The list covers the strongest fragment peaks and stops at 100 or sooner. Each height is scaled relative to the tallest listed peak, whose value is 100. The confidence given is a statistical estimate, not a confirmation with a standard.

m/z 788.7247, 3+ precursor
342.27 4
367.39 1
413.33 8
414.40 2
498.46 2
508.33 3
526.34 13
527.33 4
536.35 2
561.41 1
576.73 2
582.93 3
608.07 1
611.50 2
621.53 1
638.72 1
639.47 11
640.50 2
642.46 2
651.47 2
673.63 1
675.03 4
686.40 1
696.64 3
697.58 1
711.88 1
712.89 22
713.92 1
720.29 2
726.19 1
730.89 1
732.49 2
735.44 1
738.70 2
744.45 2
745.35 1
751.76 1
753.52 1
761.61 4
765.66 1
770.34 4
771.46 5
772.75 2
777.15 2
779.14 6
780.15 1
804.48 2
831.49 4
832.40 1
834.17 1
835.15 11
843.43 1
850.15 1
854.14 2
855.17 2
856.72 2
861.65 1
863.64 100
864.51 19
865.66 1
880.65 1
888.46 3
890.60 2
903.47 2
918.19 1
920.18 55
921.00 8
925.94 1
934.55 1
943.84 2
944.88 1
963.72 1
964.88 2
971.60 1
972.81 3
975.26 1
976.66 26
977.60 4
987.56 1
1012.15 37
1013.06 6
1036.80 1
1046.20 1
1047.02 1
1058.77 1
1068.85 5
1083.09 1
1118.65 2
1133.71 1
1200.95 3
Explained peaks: 863.64 [y15^2+], 920.18 [y16^2+], 1012.15 [y18^2+], 976.66 [y17^2+], 712.89 [y19^3+], 526.34 [b5], 835.15 [y14^2+], 639.47 [b6 or y11^2+], 413.33 [b4], 1068.85 [y19^2+], 342.27 [b3], 761.61 [y13^2+], 527.33 [b5 isotope], 582.93 [y10^2+], 696.64 [b7], 611.50 [a6], 414.40 [b4 isotope], 697.58 [b7 isotope]
Peptide matches:
#1 DIIAILGM[+15.9949]DELSEEDKQSVSR 90%
Chemical formula: C98H166N26O39S
Error: -0.1 ppm
Backbone bonds with an ion: 8 of 20
Neutral mass: 2363.152 Da
Order taken from the database: D1-I2, D9-L11, S12-R21

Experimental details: The study's record names Bathymodiolus thermophilus and Bathymodiolus azoricus. Experimental condition: material: gill tissue. Proteolytic enzyme: trypsin. Fragment masses are of low resolution, good to about 0.5 m/z.